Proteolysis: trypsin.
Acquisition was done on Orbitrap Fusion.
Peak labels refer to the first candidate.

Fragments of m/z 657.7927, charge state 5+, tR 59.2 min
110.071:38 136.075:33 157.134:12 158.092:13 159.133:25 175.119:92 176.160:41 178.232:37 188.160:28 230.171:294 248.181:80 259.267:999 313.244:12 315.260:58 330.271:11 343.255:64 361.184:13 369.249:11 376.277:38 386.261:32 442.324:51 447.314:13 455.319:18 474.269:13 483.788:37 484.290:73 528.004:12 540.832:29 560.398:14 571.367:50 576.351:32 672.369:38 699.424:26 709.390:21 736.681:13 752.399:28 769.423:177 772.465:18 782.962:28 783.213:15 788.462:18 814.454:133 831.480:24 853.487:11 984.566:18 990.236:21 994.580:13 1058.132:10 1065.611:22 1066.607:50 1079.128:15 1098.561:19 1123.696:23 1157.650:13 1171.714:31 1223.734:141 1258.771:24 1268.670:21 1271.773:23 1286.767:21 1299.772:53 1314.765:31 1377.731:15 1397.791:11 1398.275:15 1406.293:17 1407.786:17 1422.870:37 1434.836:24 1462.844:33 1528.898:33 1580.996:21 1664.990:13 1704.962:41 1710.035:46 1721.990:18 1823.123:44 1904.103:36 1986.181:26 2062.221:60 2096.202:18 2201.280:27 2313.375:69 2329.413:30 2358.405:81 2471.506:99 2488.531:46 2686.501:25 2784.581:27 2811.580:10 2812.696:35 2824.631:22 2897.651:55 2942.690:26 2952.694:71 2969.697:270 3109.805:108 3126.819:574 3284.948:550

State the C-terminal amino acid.
The residue is arginine (R).

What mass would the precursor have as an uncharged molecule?
It is 3283.927 Da, since (m/z − 1.00728) × 5 gives that value.

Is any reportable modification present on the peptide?
Yes, modified as follows: a TMT 6/10/11-plex tag on the N-terminus, a TMT 6/10/11-plex tag on K6, a TMT 6/10/11-plex tag on K11 and a TMT 6/10/11-plex tag on K13.

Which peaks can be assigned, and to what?
136.075: imm(Y)
158.092: y1-17
175.119: y1
230.171: whole tag
315.260: a1
343.255: b1
361.184: y3
442.324: b2
474.269: y4
571.367: b3
672.369: y6
699.424: b4
752.399: y7-17
769.423: y7
788.462: b9^2+
814.454: b5
1171.714: b6
1223.734: y9
1258.771: b13^2+
1271.773: a7
1299.772: b7
1434.836: a8
1462.844: b8
1580.996: y10
1704.962: b10
1710.035: y11
1823.123: y12
1986.181: y13
2062.221: b11
2471.506: y15
2942.690: y19
3284.948: p

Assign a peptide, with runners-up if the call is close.
(+229.16)-LVEQDK(+229.16)QYLEK(+229.16)PK(+229.16)PPTIGER
Confidence: almost certain
Not ruled out: nothing close

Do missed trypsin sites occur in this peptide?
1 (after K6).

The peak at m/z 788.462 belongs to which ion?
At m/z 788.462 the ion is b9^2+, which denotes the first 9 residues (LVEQDKQYL), charge 2+.